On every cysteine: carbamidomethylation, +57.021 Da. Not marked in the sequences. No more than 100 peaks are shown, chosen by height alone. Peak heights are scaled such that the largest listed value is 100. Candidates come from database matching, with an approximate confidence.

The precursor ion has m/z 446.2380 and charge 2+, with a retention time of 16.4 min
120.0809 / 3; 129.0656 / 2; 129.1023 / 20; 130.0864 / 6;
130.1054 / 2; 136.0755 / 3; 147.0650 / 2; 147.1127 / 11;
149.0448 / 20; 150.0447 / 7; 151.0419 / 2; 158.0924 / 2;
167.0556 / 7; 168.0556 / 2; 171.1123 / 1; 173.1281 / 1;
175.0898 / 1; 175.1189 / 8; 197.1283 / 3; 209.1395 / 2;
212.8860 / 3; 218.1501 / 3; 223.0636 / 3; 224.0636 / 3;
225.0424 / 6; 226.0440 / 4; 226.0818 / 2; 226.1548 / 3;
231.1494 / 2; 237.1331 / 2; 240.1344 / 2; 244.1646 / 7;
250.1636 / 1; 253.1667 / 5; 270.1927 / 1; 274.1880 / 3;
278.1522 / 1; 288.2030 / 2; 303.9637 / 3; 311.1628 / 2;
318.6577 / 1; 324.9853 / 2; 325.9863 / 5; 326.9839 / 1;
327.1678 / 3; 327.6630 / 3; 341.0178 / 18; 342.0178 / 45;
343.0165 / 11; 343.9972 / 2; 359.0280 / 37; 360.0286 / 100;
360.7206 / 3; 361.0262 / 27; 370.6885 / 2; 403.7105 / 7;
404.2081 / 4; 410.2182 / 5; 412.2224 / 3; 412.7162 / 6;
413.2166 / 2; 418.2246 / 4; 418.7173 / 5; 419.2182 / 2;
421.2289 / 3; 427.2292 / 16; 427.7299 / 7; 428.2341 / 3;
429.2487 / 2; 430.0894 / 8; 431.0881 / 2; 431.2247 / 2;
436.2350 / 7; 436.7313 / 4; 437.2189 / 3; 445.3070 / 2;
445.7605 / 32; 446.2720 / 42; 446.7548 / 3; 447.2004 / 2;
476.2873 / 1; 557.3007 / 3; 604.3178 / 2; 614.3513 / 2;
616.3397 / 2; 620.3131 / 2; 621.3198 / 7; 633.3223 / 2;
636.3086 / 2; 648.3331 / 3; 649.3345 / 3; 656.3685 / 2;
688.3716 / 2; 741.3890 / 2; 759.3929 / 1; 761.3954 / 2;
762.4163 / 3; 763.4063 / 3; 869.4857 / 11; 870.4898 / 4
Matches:
1. QFVTGSPR: likely
Observed mass: 890.461 Da
Fragment annotation:
120.08: imm. F
158.09: y1-NH3
175.12: y1
616.34: y6
763.41: y7

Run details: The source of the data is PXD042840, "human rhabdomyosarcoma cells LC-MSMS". The sample analysed here came from Homo sapiens. The digestion used trypsin. How were the spectra acquired? On Q Exactive HF, using HCD.